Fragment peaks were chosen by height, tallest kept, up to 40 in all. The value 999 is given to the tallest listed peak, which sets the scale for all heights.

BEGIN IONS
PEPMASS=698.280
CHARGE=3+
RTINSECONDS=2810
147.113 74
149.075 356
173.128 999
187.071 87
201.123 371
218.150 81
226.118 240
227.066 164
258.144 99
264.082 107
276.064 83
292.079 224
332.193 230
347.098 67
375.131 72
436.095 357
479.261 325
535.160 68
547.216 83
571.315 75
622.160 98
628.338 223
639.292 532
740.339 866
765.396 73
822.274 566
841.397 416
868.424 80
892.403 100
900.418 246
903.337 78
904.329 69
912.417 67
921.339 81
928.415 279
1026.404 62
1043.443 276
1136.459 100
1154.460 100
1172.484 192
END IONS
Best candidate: SLGEC[+57.0215]C[+57.0215]DVEDSTTC[+57.0215]FNAK
ID confidence: 99%
Other contenders: none
Theoretical neutral mass: 2091.8184 Da
Bonds covered: 14 of 17
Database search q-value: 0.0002
Protein match: Vitamin D-binding protein (GC, P02774)
Precursor neutral mass: 2091.818 Da
Stretches of unproven order: S1-L2, E4-C5, C6-D7
Peak assignments: 147.113 -> y1 +K; 218.150 -> y2 +A; 332.193 -> y3 +N; 479.261 -> y4 +F; 639.292 -> y5 +C[+57.0215]; 740.339 -> y6 +T; 841.397 -> y7 +T; 928.415 -> y8 +S; 1043.443 -> y9 +D; 1172.484 -> y10 +E; 201.123 -> b2 +SL; 258.144 -> b3 +G; 547.216 -> b5 +EC[+57.0215]; 822.274 -> b7 +C[+57.0215]D; 921.339 -> b8 +V; 903.337 -> b8-H2O; 173.128 -> a2; 187.071 -> int(GE); 276.064 -> int(C[+57.0215]D); 375.131 -> int(C[+57.0215]DV); 436.095 -> int(C[+57.0215]C[+57.0215]D); 535.160 -> int(C[+57.0215]C[+57.0215]DV)

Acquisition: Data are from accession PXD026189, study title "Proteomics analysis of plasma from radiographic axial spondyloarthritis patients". Taxonomy: Homo sapiens. Recorded for this sample: material: depleted plasma; treatment: adalimumab; clinical group: axial spondyloarthritis, non-responder. Enzyme: trypsin. Tandem mass spectra were obtained on Q Exactive HF.